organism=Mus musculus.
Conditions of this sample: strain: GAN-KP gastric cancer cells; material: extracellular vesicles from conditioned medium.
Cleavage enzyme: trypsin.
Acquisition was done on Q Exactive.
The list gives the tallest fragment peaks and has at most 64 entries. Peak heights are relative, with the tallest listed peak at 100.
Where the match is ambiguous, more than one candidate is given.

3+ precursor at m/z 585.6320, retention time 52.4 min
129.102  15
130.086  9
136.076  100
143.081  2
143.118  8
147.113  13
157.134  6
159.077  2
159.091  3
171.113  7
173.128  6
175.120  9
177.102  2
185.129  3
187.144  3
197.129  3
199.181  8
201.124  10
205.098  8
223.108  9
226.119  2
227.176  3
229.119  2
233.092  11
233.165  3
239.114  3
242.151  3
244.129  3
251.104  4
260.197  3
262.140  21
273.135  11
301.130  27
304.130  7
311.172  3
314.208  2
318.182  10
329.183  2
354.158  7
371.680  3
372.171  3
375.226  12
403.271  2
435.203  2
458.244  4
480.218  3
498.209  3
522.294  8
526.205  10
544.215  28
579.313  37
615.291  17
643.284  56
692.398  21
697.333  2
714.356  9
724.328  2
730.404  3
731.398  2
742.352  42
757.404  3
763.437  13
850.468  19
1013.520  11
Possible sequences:
1. HYAGDVVYSAIGFIDK 0.99
Molecular formula: C82H119N19O24; Calculated monoisotopic mass: 1753.8675 Da; Precursor error: +3.8 ppm; Intensity explained: 85%; Bond coverage: 13 of 15; From protein: Unconventional myosin-Id (Myo1d, Q5SYD0); Position in protein: 507-522; Organism: Mus musculus; Measured neutral mass: 1753.874 Da
Annotation:
129.102 y1-H2O
130.086 y1-NH3
136.076 imm(Y)
143.118 IG-CO internal
147.113 y1
157.134 AI-CO internal
159.077 SA internal
171.113 IG internal
177.102 GF-CO internal
185.129 AI internal
201.124 ID-CO internal
205.098 GF internal
223.108 YS-CO internal
229.119 ID internal
233.092 YS-H2O internal
242.151 AIG internal
244.129 y2-H2O
251.104 YS internal
262.140 y2
273.135 a2
301.130 b2
318.182 IGF internal
329.183 SAIG internal
354.158 b3-H2O
371.680 b7²⁺
372.171 b3
375.226 y3
522.294 y4
526.205 b5-H2O
544.215 b5
579.313 y5
615.291 a6
643.284 b6
692.398 y6
714.356 a7
742.352 b7
763.437 y7
850.468 y8